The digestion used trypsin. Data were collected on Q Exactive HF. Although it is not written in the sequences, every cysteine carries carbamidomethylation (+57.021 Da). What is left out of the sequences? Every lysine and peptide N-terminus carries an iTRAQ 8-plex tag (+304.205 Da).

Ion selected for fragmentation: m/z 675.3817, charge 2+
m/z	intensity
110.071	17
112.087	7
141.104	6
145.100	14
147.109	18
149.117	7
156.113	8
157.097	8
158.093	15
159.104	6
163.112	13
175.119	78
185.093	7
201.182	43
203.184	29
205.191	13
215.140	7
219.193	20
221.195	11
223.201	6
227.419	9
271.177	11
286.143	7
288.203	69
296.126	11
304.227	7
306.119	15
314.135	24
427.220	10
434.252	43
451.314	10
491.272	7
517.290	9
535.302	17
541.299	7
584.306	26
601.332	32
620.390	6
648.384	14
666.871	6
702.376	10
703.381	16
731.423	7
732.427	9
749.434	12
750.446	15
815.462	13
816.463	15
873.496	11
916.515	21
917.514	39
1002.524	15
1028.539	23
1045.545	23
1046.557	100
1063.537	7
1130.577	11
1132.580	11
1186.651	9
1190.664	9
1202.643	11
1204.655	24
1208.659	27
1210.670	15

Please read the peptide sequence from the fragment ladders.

With a charge of 2+, the precursor at m/z 675.3817 amounts to 1348.749 Da as a neutral molecule.

y series from the C-terminal end, starting value H2O + H+ (19.018):
y1 175.119: +156.101 = R
y2 288.203: +113.084 = L/I
y? 601.332: +313.129 = a gap (residues unknown)
y? 702.376: +101.044 = T
y? 815.462: +113.086 = L/I
y? 916.515: +101.053 = T
The last y ion falls 433.24 short of MH+, which corresponds to E with the terminal +304.21

b ladder (N-terminus first), start = proton (1.007):
b1 434.252: +433.245 = E with the terminal +304.21
b2 535.302: +101.050 = T
b3 648.384: +113.082 = L/I
b4 749.434: +101.050 = T

Partial sequence: ETLT[313.129]LR. Any L could be I.

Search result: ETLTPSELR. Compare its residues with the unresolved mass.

The gap of 313.129 is PSE, calculated 313.127.
The whole peptide comes to 1348.750 Da, against 1348.749 measured.

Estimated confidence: 0.99
Explained peaks:
175.119,y1
288.203,y2
434.252,b1
601.332,y5
584.306,y5-NH3
314.135,int PSE
916.515,y8
535.302,b2
158.093,y1-NH3
648.384,b3
815.462,y7
749.434,b4
296.126,int PSE-H2O
271.177,y2-NH3
702.376,y6
427.220,int PSEL
517.290,b2-H2O
112.087,R-NH3 immonium
731.423,b4-H2O
666.871,precursor-NH3^2
620.390,a3